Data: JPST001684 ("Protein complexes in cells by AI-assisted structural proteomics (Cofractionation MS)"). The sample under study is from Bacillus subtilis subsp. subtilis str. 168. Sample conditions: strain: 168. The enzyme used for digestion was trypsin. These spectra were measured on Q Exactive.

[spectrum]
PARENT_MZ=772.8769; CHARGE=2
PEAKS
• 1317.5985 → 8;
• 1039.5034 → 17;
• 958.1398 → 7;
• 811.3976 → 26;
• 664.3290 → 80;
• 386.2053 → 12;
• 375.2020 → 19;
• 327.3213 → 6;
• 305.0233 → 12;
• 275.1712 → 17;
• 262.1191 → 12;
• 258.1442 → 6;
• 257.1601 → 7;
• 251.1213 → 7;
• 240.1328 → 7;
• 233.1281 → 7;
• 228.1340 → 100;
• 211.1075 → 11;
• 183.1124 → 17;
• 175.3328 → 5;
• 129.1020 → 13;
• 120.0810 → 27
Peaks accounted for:
y2 +QK	275.1712
y5 +PYE	664.3290
y6 +F	811.3976
y8 +DL	1039.5034
b2 +IN	228.1340
b3 +F	375.2020
y1-H2O	129.1020
y2-H2O	257.1601
y2-NH3	258.1442
y3-H2O	386.2053
b2-NH3	211.1075
int(NF)	262.1191
immonium F	120.0810
Best match: INFMDLFPYEQK
Match confidence: near certain
Close rivals: n/a
PTMs: none; Formula: C73H105N15O20S; Calculated monoisotopic mass: 1543.7381 Da; Explained intensity: 82%; Bonds covered: 6 of 11; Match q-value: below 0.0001; Observed mass: 1543.739 Da; Order not fixed by the main ion series: I1-N2, D5-L6, P8-E10, Q11-K12